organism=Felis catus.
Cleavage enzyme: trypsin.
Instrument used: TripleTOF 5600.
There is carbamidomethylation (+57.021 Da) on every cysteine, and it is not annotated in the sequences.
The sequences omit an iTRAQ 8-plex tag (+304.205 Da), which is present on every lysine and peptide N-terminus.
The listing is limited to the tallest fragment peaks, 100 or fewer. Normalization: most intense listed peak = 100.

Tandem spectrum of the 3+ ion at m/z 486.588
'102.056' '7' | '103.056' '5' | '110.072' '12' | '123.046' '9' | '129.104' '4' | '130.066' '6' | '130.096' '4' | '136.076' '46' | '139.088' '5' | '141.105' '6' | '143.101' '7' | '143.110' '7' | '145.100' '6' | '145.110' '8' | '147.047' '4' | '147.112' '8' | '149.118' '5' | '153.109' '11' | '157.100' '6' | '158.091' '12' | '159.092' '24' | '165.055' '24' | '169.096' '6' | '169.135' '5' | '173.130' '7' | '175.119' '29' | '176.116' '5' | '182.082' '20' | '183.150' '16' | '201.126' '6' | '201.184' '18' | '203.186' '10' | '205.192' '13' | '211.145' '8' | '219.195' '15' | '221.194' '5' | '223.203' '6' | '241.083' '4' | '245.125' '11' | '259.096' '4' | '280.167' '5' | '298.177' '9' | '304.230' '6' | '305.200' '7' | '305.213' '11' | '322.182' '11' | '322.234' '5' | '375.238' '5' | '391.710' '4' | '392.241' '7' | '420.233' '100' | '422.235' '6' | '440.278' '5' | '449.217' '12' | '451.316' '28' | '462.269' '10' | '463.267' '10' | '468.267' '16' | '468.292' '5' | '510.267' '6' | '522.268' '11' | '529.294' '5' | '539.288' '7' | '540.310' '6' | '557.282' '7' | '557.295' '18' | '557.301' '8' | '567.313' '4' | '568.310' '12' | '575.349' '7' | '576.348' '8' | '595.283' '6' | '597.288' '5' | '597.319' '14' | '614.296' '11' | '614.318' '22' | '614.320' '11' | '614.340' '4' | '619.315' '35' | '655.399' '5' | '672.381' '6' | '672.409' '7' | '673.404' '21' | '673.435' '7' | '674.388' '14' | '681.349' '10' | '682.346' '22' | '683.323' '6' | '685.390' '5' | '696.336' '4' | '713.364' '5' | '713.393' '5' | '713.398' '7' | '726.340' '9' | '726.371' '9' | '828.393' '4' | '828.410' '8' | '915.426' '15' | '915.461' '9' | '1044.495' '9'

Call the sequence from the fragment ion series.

Given a precursor m/z of 486.588 and a charge of 3+, the neutral mass equals 1456.742 Da.

y series, read from the C-terminus, beginning at water plus a proton (19.018):
y1 175.119: +156.101 = R
y2 322.182: +147.063 = F
y4 522.268: +200.086 = maybe A + E; order not shown
y5 619.315: +97.047 = P
What remains between the final y ion and the whole peptide (MH+)? 838.43 = a gap that this step does not resolve

The b ions, taken from the N-terminus, build up from a proton (1.007):
b1 468.267: +467.260 = Y with the terminal +304.21
b2 597.319: +129.052 = E
b3 726.371: +129.052 = E

The complement of y 619.315 lies 113.07 from b 726.371: L/I

Reading, N- to C-terminus: YEELP<200.086>FR (unresolved stretches are given as masses). L is written for L/I.

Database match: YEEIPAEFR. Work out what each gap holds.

The gap of 200.086 is AE, calculated 200.080.
Calculated mass 1456.750 Da; observed 1456.742 Da.

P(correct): 99%
Marked peaks: 175.119 [y1], 322.182 [y2], 522.268 [y4], 619.315 [y5], 468.267 [b1], 597.319 [b2], 726.371 [b3], 158.091 [y1-NH3], 440.278 [a1], 102.056 [immonium E], 136.076 [immonium Y], 305.213 [intact tag]